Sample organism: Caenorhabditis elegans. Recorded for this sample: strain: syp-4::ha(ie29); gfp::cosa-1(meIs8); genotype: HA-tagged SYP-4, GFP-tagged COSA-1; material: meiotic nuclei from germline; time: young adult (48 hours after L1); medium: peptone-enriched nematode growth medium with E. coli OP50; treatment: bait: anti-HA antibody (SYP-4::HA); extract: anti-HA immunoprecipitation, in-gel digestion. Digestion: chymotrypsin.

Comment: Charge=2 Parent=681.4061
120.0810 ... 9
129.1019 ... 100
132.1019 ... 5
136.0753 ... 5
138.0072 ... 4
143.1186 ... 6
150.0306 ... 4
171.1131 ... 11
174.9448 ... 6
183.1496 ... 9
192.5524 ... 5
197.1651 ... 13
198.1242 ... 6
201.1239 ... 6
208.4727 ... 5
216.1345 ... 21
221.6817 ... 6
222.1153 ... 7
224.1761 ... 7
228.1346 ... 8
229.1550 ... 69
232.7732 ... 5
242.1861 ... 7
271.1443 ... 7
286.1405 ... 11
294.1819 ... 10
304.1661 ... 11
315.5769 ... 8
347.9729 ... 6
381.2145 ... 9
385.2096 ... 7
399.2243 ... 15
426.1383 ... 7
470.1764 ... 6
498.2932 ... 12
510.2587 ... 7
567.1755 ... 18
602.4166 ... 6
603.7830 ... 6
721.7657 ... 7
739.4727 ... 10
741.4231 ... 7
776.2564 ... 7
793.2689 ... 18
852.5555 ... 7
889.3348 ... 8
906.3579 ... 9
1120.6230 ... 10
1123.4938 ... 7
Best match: KIVGIDLIESKF
Probability correct: 0.90
Formula: C64H108N14O18
Mass error: +0.8 ppm
Share of listed intensity explained: 13%
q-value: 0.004
Protein match: Alcohol dehydrogenase class-3 (adh-5, Q17335)
Protein positions: 221-232
Protein's organism: Caenorhabditis elegans
Observed mass: 1360.798 Da
Order taken from the database: K1-I2, V3-L7, K11-F12
Peak assignments:
| m/z | ion |
|---|---|
| 294.1819 | y2 |
| 381.2145 | y3 |
| 510.2587 | y4 |
| 1120.6230 | y10 |
| 242.1861 | b2 |
| 739.4727 | b7 |
| 852.5555 | b8 |
| 224.1761 | b2-H2O |
| 120.0810 | imm(F) |